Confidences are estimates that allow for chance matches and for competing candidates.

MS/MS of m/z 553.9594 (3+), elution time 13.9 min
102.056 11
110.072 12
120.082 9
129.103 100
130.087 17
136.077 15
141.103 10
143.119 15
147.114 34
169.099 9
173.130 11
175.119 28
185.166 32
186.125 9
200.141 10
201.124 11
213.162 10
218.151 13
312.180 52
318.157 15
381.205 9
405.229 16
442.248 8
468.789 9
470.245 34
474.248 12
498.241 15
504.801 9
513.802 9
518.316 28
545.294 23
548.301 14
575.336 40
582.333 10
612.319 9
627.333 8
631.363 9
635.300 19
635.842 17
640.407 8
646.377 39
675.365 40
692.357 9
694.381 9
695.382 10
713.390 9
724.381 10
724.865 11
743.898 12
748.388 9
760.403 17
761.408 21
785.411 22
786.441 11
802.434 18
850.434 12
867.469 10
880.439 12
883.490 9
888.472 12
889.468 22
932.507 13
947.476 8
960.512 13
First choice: VIKENEPGM[Oxidation]AGIVMR, almost certain
Calculated monoisotopic mass: 1658.8484 Da
Mass error: +4.8 ppm
Explained intensity: 26%
Cleavages seen: 9 of 14
Source protein: Family 1 extracellular solute-binding protein (DEACI_1562, A0A8S0W7L6)
Organism: Acididesulfobacillus acetoxydans
Residues the ladder does not order: V1-I2, K3-E6, V13-M14
Assignments:
ion	m/z
y5+	575.336
y6+	646.377
a2+	185.166
y4+	518.316
y1+	175.119
y3+	405.229
y9++	474.248
y8+	850.434
immonium E	102.056
b6-H2O+	695.382
b8+	867.469
b2+	213.162
y9-CH4SO+	883.490
b6+	713.390
y9-CH4SO++	442.248
y9+	947.476

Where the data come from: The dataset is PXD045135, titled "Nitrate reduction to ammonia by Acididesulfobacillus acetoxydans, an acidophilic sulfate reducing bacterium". organism=Acididesulfobacillus acetoxydans. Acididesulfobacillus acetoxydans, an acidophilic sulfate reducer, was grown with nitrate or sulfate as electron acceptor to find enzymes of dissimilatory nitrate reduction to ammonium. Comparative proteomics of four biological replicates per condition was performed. Conditions of this sample: strain: DSM 29876; material: cells; medium: anoxic basal medium with glycerol and yeast extract; time: mid-exponential phase; treatment: nitrate as electron acceptor (20 mM nitrate). Digestion protease: trypsin. Acquisition: HCD on Orbitrap Exploris 480.